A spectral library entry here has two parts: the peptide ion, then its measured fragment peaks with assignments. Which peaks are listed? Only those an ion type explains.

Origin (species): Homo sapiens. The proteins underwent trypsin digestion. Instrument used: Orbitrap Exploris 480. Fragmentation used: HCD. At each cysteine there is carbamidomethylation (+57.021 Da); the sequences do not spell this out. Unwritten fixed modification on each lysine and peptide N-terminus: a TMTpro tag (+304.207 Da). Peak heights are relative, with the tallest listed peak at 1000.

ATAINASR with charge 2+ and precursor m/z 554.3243
112.087 <141> = immonium R-NH3
157.108 <66> = y1-H2O
158.092 <273> = y1-NH3
175.119 <1000> = y1
245.124 <135> = y2-NH3
262.151 <82> = y2
305.214 <492> = whole tag
316.161 <81> = y3-NH3
376.251 <176> = b1
430.202 <108> = y4-NH3
477.298 <105> = b2
545.319 <114> = precursor-H2O++
548.335 <402> = b3
661.418 <283> = b4
732.397 <142> = y7
775.461 <146> = b5
916.500 <70> = b7-NH3
How sure: confident

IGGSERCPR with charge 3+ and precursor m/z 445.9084
112.087 <160> = immonium R-NH3
158.092 <116> = y1-NH3
175.118 <640> = y1
255.144 <108> = y2-NH3
272.171 <368> = y2
294.655 <152> = y4++
305.214 <210> = whole tag
418.297 <167> = b1
432.201 <206> = y3
440.236 <249> = precursor-NH3+++
452.761 <85> = b6++
459.713 <76> = y8++
475.319 <130> = b2
532.340 <146> = b3
571.275 <119> = y4-NH3
619.372 <79> = b4
700.318 <96> = y5-NH3
787.349 <84> = y6-NH3
844.371 <146> = y7-NH3
901.392 <1000> = y8-NH3
918.418 <183> = y8
How sure: confident

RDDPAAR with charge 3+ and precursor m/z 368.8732
112.087 <147> = immonium R-NH3
157.108 <50> = y1-H2O
158.092 <228> = y1-NH3
175.119 <799> = y1
207.626 <46> = y4++
229.129 <125> = y2-NH3
231.161 <59> = b1++
240.134 <86> = PAA internal
246.156 <94> = y2
288.674 <96> = b2++
300.166 <48> = y3-NH3
305.214 <107> = whole tag
317.193 <92> = y3
346.188 <446> = b3++
397.218 <118> = y4-NH3
414.245 <1000> = y4
559.315 <52> = b2-NH3
674.342 <59> = b3-NH3
How sure: confident

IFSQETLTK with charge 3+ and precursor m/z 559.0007
120.081 <385> = immonium F
187.144 <171> = TL-CO internal
198.087 <37> = SQ-H2O internal
215.139 <58> = TL internal
216.098 <104> = SQ internal
217.096 <33> = FS-H2O internal
235.107 <33> = FS internal
258.108 <68> = QE internal
305.214 <179> = whole tag
390.303 <168> = a1
418.298 <807> = b1
451.319 <529> = y1
534.357 <41> = y2-H2O
537.371 <42> = a2
552.367 <1000> = y2
565.366 <726> = b2
624.404 <50> = a3
634.387 <251> = b3-H2O
647.440 <56> = y3-H2O
652.398 <394> = b3
665.452 <212> = y3
748.488 <30> = y4-H2O
752.462 <63> = a4
762.446 <70> = b4-H2O
766.499 <99> = y4
780.456 <305> = b4
881.502 <32> = a5
892.469 <33> = b5-NH3
909.498 <221> = b5
992.534 <159> = b6-H2O
1010.546 <59> = b6
How sure: confident

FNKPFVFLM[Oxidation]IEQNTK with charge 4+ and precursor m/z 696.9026
120.080 <416> = immonium F
215.139 <41> = IE-CO internal
217.133 <48> = PF-CO internal
233.131 <76> = LM[Oxidation]-CO internal
243.133 <49> = IE internal
245.128 <47> = PF internal
261.126 <81> = LM[Oxidation] internal
305.214 <130> = whole tag
344.196 <44> = PFV internal
388.732 <67> = y4-H2O++
408.194 <48> = FLM[Oxidation] internal
451.319 <581> = y1
452.282 <47> = b1
499.816 <648> = b3++
534.357 <44> = y2-H2O
552.366 <282> = y2
621.877 <590> = b5++
649.382 <96> = y3-NH3
666.409 <275> = y3
671.411 <937> = b6++
744.945 <1000> = b7++
776.456 <45> = y4-H2O
777.441 <154> = y4-NH3
794.467 <167> = y4
801.486 <423> = b8++
875.004 <196> = b9++
905.500 <49> = y5-H2O
906.486 <57> = y5-NH3
923.509 <81> = y5
How sure: confident